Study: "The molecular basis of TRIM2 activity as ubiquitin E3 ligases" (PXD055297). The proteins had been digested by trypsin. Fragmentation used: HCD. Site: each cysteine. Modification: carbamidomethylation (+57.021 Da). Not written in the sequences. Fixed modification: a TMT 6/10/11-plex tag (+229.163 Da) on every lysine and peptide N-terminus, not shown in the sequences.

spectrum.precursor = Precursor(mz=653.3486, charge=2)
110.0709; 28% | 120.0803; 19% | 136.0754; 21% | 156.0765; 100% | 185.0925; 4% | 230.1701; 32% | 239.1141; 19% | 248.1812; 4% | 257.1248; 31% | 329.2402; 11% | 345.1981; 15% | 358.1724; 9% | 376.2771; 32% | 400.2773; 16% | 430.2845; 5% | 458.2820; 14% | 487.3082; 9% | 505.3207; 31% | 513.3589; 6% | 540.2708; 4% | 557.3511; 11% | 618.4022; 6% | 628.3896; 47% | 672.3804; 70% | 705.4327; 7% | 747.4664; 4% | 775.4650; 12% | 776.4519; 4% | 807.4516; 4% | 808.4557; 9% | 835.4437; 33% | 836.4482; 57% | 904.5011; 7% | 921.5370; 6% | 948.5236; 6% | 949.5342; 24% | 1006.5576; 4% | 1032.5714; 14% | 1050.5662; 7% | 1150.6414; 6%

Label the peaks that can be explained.
110.07 -> immonium H; 136.08 -> immonium Y; 156.08 -> y1; 230.17 -> intact tag; 239.11 -> y2-H2O; 257.12 -> y2; 345.20 -> b1; 358.17 -> y3; 430.28 -> a2; 458.28 -> b2; 557.35 -> b3; 672.38 -> b4; 807.45 -> a5; 835.44 -> b5; 948.52 -> b6

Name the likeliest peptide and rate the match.
#1 DLVDYITTH - 99%

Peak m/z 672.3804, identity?
Ion: b4. m/z: 672.3804. Corresponds to the first 4 residues (DLVD), charge 1+.

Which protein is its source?
Mitochondrial-processing peptidase subunit beta (PMPCB, O75439, Homo sapiens), residues 225 to 233; it is shared, with other genes numbering 1.